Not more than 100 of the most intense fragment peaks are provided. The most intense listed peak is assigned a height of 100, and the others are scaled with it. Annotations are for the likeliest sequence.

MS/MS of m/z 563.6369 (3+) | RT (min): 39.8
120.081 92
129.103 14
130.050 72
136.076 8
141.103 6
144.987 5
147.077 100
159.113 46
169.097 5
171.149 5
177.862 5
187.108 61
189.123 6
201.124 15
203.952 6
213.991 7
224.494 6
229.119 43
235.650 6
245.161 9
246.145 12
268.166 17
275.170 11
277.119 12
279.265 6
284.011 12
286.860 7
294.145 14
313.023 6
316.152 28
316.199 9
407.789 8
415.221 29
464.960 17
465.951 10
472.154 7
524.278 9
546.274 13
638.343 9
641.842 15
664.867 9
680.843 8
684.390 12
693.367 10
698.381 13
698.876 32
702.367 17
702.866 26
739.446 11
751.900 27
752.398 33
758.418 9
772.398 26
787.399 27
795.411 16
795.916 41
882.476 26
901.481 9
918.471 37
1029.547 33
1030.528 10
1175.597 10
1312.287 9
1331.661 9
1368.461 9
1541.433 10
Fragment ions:
y1 +Q: 147.08
y2 +F: 294.15
y7: 918.47
y9 +EK: 1175.60
y11^2 +EV: 702.37
y12^2 +V: 751.90
y13^2 +S: 795.41
b2 +VS: 187.11
b4 +VE: 415.22
b11^2: 641.84
b12^2 +L: 698.38
y1-NH3: 130.05
y2-NH3: 277.12
y8-NH3: 1029.55
y11-H2O^2: 693.37
b2-H2O: 169.10
b3-H2O: 268.17
a2: 159.11
internal VE-CO: 201.12
internal VE: 229.12
internal SVE: 316.15
internal PREELF: 772.40
Imm-F: 120.08
y11^2+i: 702.87
y12^2+i: 752.40
Possible sequences: {"VSVEVEKPREELFQ": "near certain, 99%"}
Mods: none | Formula: C75H121N19O25 | Calculated monoisotopic mass: 1687.8781 Da | Error: +6.4 ppm | Explained intensity: 64% | Bonds covered: 9 of 13 | Protein match: Ketohexokinase (KHK, P50053) | Protein positions: 168-181 | Precursor neutral mass: 1687.889 Da

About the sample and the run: Sample origin: Homo sapiens. Precursor fragmentation: HCD.